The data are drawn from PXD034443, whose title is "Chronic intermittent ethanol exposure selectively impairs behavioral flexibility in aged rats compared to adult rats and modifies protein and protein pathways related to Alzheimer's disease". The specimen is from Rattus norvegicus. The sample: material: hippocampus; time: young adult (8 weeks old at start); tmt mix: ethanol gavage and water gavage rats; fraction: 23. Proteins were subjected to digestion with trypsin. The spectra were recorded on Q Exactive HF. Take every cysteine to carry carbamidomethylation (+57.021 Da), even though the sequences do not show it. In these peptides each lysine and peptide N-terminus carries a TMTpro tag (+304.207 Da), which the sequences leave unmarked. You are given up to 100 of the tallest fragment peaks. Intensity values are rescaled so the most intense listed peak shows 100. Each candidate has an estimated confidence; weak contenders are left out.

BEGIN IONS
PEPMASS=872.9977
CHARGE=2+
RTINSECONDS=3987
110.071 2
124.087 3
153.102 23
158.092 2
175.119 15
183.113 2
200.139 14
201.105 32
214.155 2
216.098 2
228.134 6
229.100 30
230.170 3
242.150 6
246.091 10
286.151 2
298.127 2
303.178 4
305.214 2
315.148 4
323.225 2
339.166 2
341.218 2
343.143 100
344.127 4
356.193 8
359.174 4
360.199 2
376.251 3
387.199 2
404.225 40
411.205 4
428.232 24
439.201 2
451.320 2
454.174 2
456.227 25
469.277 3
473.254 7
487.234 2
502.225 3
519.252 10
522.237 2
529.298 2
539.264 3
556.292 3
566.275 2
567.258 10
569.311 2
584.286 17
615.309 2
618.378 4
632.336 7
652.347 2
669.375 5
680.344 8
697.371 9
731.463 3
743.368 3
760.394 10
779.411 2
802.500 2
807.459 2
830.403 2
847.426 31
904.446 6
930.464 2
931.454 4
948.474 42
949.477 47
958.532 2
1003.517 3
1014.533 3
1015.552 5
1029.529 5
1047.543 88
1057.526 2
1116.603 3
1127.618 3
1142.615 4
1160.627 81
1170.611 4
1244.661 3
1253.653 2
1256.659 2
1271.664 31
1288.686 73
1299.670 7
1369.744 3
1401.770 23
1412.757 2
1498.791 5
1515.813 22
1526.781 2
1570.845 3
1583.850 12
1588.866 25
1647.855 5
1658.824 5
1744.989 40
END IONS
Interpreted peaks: y1 +R = 175.119, y9 = 1014.533, y10 +I = 1127.618, y11 +E = 1256.659, y12 +L = 1369.744, b1 +A = 376.251, b3 +LE = 618.378, b4 +I = 731.463, b5 +A = 802.500, y1-NH3 = 158.092, p = 1744.989, cleaved tag = 305.214
Best hit: ALEIAQNNLEVAR, strong
Modified residues: only the fixed ones | Elemental formula: C69[13C]7H130N20[15N]2O24 | Bond coverage: 6 of 12 | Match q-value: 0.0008 | Source protein: E3 ubiquitin-protein ligase CBL-B (Cblb, Q8K4S7) | Protein's organism: Rattus norvegicus | Stretches of unproven order: Q6-A12